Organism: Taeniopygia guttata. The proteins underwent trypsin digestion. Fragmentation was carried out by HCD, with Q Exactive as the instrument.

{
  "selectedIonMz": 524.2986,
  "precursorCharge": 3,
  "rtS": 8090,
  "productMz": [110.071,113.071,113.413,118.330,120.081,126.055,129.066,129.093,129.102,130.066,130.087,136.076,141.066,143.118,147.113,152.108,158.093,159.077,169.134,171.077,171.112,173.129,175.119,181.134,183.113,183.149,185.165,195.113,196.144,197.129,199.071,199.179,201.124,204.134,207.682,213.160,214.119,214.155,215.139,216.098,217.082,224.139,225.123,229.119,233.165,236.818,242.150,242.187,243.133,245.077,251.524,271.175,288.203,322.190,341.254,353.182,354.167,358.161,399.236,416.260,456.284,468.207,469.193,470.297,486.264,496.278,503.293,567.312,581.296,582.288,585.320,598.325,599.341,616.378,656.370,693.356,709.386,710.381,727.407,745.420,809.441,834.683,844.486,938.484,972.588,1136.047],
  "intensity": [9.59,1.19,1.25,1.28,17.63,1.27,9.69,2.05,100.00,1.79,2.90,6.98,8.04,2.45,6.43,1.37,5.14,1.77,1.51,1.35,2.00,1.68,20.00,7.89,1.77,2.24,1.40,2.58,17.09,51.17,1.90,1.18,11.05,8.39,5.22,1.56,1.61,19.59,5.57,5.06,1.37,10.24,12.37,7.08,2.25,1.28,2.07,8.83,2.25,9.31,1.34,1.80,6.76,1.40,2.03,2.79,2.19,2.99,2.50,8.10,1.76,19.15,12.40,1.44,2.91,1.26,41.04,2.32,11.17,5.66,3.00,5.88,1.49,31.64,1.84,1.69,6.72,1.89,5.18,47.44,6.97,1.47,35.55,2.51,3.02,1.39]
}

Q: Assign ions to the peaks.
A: 175.119 -> y(1), 288.203 -> y(2), 416.260 -> y(3), 503.293 -> y(4), 616.378 -> y(5), 745.420 -> y(6), 844.486 -> y(7), 972.588 -> y(8), 242.150 -> b(2), 158.093 -> y(1)-NH3, 271.175 -> y(2)-NH3, 399.236 -> y(3)-NH3, 486.264 -> y(4)-NH3, 656.370 -> y(11)-H2O++, 224.139 -> b(2)-H2O, 225.123 -> b(2)-NH3, 353.182 -> b(3)-H2O, 354.167 -> b(3)-NH3, 468.207 -> b(4)-H2O, 469.193 -> b(4)-NH3, 581.296 -> b(5)-H2O, 709.386 -> b(6)-H2O, 809.441 -> b(7)-NH3, 938.484 -> b(8)-NH3, 214.155 -> a(2), 173.129 -> internal LS-CO, 183.113 -> internal LS-H2O, 201.124 -> internal LS, 215.139 -> internal LE-CO, 216.098 -> internal SQ, 217.082 -> internal ED-CO, 229.119 -> internal DL, 242.187 -> internal LK, 243.133 -> internal LE, 245.077 -> internal ED, 341.254 -> internal LKV, 358.161 -> internal LED, 456.284 -> internal DLKV, 470.297 -> internal LKVE

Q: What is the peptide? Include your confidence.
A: QLEDLKVELSQLR
Posterior probability: 99%

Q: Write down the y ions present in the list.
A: y1, y2, y3, y4, y5, y6, y7 and y8.

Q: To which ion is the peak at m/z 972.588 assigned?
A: You are looking at y(8) at m/z 972.588, which corresponds to the last 8 residues (KVELSQLR), charge 1+.